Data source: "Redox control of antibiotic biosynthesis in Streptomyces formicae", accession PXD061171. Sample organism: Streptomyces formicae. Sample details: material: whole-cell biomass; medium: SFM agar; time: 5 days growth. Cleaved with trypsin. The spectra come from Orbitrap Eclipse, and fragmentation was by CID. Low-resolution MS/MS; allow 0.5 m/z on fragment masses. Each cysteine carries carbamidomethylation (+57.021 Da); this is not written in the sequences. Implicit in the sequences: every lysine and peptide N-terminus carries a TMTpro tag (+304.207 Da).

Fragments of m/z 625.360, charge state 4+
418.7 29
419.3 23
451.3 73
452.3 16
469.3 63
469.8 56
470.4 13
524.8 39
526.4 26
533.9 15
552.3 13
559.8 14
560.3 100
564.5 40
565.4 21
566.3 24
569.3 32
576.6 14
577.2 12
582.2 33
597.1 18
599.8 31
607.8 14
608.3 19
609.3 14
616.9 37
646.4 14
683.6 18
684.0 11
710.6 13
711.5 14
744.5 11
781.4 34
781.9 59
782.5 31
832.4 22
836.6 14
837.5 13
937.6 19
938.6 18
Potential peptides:
* AFTLVTPDPVAQNEFLK 90%
Intensity explained: 21%; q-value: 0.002; Protein match: Nucleoside ABC transporter, periplasmic nucleoside-binding protein (KY5_1470, A0A291Q4M9); Location: 42-58; Order not fixed by the main ion series: A1-V5, P7-E14
Fragment ions:
418.7 29 unassigned
419.3 23 unassigned
451.3 73 y(1)
452.3 16 y(1) 13C
469.3 63 unassigned
469.8 56 unassigned
470.4 13 unassigned
524.8 39 unassigned
526.4 26 unassigned
533.9 15 unassigned
552.3 13 unassigned
559.8 14 unassigned
560.3 100 unassigned
564.5 40 y(2)
565.4 21 unassigned
566.3 24 unassigned
569.3 32 unassigned
576.6 14 unassigned
577.2 12 unassigned
582.2 33 unassigned
597.1 18 unassigned
599.8 31 unassigned
607.8 14 unassigned
608.3 19 unassigned
609.3 14 unassigned
616.9 37 unassigned
646.4 14 unassigned
683.6 18 unassigned
684.0 11 unassigned
710.6 13 unassigned
711.5 14 y(3)
744.5 11 unassigned
781.4 34 y(11)++
781.9 59 unassigned
782.5 31 unassigned
832.4 22 y(12)++
836.6 14 b(5)
837.5 13 unassigned
937.6 19 b(6)
938.6 18 unassigned